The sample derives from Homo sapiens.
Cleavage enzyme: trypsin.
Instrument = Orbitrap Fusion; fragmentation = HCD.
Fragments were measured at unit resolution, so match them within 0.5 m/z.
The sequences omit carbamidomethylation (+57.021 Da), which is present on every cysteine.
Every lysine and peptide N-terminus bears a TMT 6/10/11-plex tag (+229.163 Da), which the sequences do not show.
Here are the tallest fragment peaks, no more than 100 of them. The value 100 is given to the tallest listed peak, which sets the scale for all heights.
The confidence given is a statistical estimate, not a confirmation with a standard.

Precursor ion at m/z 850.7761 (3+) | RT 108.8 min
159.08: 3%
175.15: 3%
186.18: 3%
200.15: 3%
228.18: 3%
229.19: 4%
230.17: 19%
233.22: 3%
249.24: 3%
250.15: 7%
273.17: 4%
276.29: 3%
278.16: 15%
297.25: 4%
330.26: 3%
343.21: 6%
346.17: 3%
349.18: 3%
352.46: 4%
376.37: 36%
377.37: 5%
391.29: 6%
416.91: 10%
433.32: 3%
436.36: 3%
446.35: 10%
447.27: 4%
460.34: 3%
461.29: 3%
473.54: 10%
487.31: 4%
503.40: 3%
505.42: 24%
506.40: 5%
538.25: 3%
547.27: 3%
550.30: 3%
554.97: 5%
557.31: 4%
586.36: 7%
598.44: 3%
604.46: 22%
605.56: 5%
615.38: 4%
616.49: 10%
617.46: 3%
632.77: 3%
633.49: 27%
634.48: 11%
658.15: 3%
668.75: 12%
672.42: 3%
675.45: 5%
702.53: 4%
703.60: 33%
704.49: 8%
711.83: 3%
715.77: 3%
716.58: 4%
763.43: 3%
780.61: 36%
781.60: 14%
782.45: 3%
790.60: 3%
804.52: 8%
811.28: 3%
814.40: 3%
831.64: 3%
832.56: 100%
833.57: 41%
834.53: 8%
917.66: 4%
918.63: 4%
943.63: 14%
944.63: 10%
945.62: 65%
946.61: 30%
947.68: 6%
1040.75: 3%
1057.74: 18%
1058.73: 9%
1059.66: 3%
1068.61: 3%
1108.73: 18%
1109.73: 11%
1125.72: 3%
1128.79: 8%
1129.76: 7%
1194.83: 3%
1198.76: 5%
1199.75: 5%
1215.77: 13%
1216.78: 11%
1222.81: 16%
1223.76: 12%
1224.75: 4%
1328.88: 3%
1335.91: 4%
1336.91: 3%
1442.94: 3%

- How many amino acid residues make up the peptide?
  18 residues in total.

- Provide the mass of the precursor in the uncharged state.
  2549.306 Da, the result of (m/z minus 1.00728) times 3.

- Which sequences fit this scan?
  TDGTVEIYNLSANYFQEK
Confidence in the match: secure
Other possibilities: -

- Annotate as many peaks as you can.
  376.37 y1 | 505.42 y2 | 633.49 y3 | 780.61 y4 | 943.63 y5 | 1057.74 y6 | 1128.79 y7 | 1215.77 y8 | 1328.88 y9 | 1442.94 y10 | 446.35 b2 | 503.40 b3 | 604.46 b4 | 703.60 b5 | 832.56 b6 | 416.91 b6(2+) | 945.62 b7 | 473.54 b7(2+) | 1108.73 b8 | 1222.81 b9 | 1335.91 b10 | 668.75 b10(2+) | 616.49 y3-NH3 | 1198.76 y8-NH3 | 917.66 a7 | 804.52 b13(2+) or a6 | 377.37 y1 M+1 | 506.40 y2 M+1 | 605.56 b4 M+1 | 617.46 y3-NH3 M+1 | 634.48 y3 M+1 | 704.49 b5 M+1 | 781.60 y4 M+1 | 833.57 b6 M+1 | 944.63 y5 M+1 | 946.61 b7 M+1 | 1058.73 y6 M+1 | 1109.73 b8 M+1 | 1129.76 y7 M+1 | 1199.75 y8-NH3 M+1 | 1216.78 y8 M+1 | 1223.76 b9 M+1 | 1336.91 b10 M+1

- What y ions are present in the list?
  y1, y2, y3, y4, y5, y6, y7, y8, y9 and y10.